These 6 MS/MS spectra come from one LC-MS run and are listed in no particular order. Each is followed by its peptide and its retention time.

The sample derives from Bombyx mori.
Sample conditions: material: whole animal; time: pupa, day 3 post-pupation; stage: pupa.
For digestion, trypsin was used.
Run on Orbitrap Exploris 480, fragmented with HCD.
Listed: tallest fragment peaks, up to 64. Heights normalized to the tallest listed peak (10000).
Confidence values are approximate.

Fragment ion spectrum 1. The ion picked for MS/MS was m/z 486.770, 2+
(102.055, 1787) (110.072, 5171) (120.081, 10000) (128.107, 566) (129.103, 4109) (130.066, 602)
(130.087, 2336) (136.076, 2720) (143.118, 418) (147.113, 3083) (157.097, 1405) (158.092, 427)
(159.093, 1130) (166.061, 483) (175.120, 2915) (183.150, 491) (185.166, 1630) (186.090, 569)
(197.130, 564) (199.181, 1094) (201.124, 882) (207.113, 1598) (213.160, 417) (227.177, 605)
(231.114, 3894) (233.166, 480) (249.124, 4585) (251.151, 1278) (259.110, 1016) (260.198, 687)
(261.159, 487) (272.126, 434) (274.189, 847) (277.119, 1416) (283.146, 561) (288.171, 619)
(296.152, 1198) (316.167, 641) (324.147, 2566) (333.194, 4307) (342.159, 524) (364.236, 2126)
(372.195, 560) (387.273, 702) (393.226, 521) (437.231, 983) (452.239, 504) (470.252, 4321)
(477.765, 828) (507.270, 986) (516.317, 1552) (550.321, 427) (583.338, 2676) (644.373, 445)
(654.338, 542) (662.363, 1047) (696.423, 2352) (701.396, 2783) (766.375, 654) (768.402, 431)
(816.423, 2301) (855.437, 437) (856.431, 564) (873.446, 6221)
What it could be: {"EFLIHWK": 0.99}
Annotation: 147.11 (y1) | 333.19 (y2) | 470.25 (y3) | 583.34 (y4) | 696.42 (y5) | 277.12 (b2) | 129.10 (y1-H2O) | 130.09 (y1-NH3) | 316.17 (y2-NH3) | 452.24 (y3-H2O) | 259.11 (b2-H2O) | 372.20 (b3-H2O) | 102.06 (a1) | 249.12 (a2) | 477.77 (precursor-H2O 2+) | 199.18 (LI-CO internal) | 227.18 (LI internal) | 233.17 (FL-CO internal) | 251.15 (IH internal) | 261.16 (FL internal) | 296.15 (HW-CO internal) | 324.15 (HW internal) | 364.24 (LIH internal) | 437.23 (IHW internal) | 110.07 (immonium H) | 120.08 (immonium F) | 159.09 (immonium W)
Recorded at 77.5 min

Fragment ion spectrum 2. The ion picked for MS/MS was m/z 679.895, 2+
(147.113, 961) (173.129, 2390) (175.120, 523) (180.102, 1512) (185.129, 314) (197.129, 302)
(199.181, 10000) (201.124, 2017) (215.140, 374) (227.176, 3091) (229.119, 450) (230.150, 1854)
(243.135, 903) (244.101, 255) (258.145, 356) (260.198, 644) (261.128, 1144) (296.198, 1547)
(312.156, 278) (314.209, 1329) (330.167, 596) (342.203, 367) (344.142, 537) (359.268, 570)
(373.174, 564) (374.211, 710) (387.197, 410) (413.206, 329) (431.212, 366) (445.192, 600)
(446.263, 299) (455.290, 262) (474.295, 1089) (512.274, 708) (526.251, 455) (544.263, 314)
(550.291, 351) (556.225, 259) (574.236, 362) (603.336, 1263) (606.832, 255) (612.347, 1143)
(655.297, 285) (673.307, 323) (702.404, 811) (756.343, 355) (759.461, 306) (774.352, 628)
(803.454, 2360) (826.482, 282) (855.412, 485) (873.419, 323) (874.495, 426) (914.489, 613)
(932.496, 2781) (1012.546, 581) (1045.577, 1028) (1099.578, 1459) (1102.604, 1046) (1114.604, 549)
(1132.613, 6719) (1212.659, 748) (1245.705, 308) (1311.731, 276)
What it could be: {"LISLETVEDVLK": 0.99}
Annotation: 147.11 (y1) | 260.20 (y2) | 359.27 (y3) | 474.30 (y4) | 603.34 (y5) | 702.40 (y6) | 803.45 (y7) | 932.50 (y8) | 1045.58 (y9) | 1132.61 (y10) | 1245.71 (y11) | 227.18 (b2) | 314.21 (b3) | 914.49 (y8-H2O) | 1114.60 (y10-H2O) | 296.20 (b3-H2O) | 199.18 (a2) | 173.13 (IS-CO internal) | 201.12 (IS internal) | 215.14 (LE-CO internal) | 229.12 (VE internal) | 243.14 (LE internal) | 312.16 (SLE-H2O internal) | 330.17 (SLE internal) | 431.21 (SLET internal) | 445.19 (TVED internal)
Apparently also in the isolation window: LM[Oxidation]LLLEVISGETLPKPDR [z=3] - 175.12 (y1) | 261.13 (b2) | 374.21 (b3) | 387.20 (y3) | 612.35 (y5) | 826.48 (y7) | 1012.55 (y9) | 1099.58 (y10) | 1212.66 (y11) | 1311.73 (y12)
Recorded at 111.3 min

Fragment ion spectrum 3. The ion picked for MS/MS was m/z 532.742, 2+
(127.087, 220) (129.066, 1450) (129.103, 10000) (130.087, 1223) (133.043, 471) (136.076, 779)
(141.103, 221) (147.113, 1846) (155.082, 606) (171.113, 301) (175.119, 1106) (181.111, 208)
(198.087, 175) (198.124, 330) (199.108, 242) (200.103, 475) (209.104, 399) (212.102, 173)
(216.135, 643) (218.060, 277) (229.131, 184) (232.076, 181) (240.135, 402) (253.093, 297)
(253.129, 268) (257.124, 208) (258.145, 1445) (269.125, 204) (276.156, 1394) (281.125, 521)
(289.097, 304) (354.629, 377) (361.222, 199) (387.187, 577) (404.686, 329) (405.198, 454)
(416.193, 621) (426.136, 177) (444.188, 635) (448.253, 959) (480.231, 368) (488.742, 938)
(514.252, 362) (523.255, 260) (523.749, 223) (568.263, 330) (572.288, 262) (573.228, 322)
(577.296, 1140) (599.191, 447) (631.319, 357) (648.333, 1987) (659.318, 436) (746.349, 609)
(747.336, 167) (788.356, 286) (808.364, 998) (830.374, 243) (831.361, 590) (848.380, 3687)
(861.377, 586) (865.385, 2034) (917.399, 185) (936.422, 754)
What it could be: {"GAAGC[Carbamidomethyl]AESSVR": 0.99}
Annotation: 175.12 (y1) | 361.22 (y3) | 448.25 (y4) | 577.30 (y5) | 648.33 (y6) | 808.36 (y7) | 404.69 (y7 2+) | 865.39 (y8) | 936.42 (y9) | 129.07 (b2) | 200.10 (b3) | 257.12 (b4) | 229.13 (a4) | 289.10 (AGC[Carbamidomethyl] internal) | 133.04 (immonium C(cam))
Apparently also in the isolation window: HAC[Carbamidomethyl]DDHDSSYYAR [z=3] - 209.10 (b2) | 572.29 (y4) | 599.19 (b5) | 659.32 (y5) | 746.35 (y6) | 861.38 (y7)
Recorded at 22.6 min

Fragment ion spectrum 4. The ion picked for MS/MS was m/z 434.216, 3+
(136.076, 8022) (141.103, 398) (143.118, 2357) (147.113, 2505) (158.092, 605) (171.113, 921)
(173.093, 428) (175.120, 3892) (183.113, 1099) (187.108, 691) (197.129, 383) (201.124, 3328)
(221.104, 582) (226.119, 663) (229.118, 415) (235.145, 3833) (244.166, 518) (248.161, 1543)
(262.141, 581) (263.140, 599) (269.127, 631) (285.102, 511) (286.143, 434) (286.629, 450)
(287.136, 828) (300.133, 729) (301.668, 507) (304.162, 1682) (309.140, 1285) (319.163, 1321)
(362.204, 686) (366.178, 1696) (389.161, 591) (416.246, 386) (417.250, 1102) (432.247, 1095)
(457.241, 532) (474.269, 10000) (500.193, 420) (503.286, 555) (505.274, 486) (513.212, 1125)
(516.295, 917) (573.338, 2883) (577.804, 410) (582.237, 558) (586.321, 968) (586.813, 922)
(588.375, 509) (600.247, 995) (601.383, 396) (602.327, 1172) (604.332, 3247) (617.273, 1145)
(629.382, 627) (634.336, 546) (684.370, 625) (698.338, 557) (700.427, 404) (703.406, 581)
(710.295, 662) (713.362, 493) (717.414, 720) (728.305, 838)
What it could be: {"DIHM[Oxidation]SQVGLER": 0.99}
Annotation: 175.12 (y1) | 304.16 (y2) | 417.25 (y3) | 474.27 (y4) | 573.34 (y5) | 229.12 (b2) | 366.18 (b3) | 513.21 (b4) | 600.25 (b5) | 728.31 (b6) | 158.09 (y1-NH3) | 287.14 (y2-NH3) | 457.24 (y4-NH3) | 684.37 (y6-NH3) | 582.24 (b5-H2O) | 710.30 (b6-H2O) | 201.12 (a2) | 500.19 (HM[Oxidation]SQ internal)
Apparently also in the isolation window: IQTDKELINTK [z=3] - 147.11 (y1) | 248.16 (y2) | 362.20 (y3) | 586.32 (b5) | 588.38 (y5) | 717.41 (y6)
Recorded at 40.6 min

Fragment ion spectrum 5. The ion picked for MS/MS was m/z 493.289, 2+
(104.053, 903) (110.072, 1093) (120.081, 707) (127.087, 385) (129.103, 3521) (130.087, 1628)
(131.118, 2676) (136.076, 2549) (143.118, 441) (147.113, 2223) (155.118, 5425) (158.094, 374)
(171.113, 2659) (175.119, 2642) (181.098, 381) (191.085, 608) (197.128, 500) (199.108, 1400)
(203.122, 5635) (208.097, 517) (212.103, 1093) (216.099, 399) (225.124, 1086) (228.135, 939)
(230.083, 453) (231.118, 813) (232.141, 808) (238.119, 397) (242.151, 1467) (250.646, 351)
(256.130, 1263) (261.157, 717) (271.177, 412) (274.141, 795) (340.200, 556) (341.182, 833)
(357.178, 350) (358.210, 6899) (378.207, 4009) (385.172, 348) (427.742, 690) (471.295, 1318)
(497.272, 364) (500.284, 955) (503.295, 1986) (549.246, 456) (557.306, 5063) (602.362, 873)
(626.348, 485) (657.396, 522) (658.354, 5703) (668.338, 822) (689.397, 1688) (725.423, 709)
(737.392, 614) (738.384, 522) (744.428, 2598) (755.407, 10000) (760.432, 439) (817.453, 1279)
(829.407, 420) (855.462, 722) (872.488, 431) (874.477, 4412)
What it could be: {"IQSSVLPNK": 0.99}
Annotation: 147.11 (y1) | 261.16 (y2) | 358.21 (y3) | 471.30 (y4) | 657.40 (y6) | 744.43 (y7) | 872.49 (y8) | 242.15 (b2) | 725.42 (b7) | 129.10 (y1-H2O) | 130.09 (y1-NH3) | 340.20 (y3-H2O) | 341.18 (y3-NH3) | 855.46 (y8-NH3) | 427.74 (y8-H2O 2+) | 225.12 (b2-NH3) | 497.27 (b5-H2O) | 256.13 (SSV-H2O internal) | 274.14 (SSV internal)
Apparently also in the isolation window: IGGASVGGTIR [z=2] - 171.11 (b2) | 175.12 (y1) | 228.14 (b3) | 503.30 (y5) | 602.36 (y6) | 689.40 (y7) | 760.43 (y8) | 817.45 (y9) | 874.48 (y10)
Recorded at 43.4 min

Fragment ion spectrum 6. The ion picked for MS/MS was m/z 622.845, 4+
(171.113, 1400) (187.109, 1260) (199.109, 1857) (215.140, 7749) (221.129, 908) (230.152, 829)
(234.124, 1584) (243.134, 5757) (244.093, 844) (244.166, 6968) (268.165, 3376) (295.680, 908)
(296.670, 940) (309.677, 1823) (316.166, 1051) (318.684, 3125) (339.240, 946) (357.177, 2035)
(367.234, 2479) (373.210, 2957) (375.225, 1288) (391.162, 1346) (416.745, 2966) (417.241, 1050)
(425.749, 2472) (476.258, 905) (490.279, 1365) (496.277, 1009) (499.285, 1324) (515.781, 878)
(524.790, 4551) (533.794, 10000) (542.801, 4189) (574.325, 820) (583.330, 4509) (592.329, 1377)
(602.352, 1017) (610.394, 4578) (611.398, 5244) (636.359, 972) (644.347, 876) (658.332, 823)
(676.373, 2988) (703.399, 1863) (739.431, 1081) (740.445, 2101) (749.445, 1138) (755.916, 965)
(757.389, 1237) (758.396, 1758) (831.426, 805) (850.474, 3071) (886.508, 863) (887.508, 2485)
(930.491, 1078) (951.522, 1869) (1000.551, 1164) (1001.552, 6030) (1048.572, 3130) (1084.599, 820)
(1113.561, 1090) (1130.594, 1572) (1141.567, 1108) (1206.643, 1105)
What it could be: {"RLQHTITFSVVSAPTFTTKPEK": 0.99}
Annotation: 373.21 (y3) | 187.11 (y3 2+) | 602.35 (y5) | 703.40 (y6) | 951.52 (y8) | 476.26 (y8 2+) | 1048.57 (y9) | 524.79 (y9 2+) | 1206.64 (y11) | 636.36 (b5) | 318.68 (b5 2+) | 749.45 (b6) | 375.23 (b6 2+) | 425.75 (b7 2+) | 499.29 (b8 2+) | 1084.60 (b9) | 542.80 (b9 2+) | 592.33 (b10 2+) | 515.78 (y9-H2O 2+) | 644.35 (y12-H2O 2+) | 309.68 (b5-H2O 2+) | 416.75 (b7-H2O 2+) | 417.24 (b7-NH3 2+) | 490.28 (b8-H2O 2+) | 533.79 (b9-H2O 2+) | 583.33 (b10-H2O 2+) | 676.37 (b12-H2O 2+) | 171.11 (PT-CO internal) | 199.11 (PT internal) | 215.14 (TI internal) | 230.15 (TK internal)
Apparently also in the isolation window: IENFEPVAVPK [z=2] - 243.13 (b2) | 244.17 (y2) | 357.18 (b3) | 610.39 (y6) | 886.51 (y8) | 1000.55 (y9)
Recorded at 73.8 min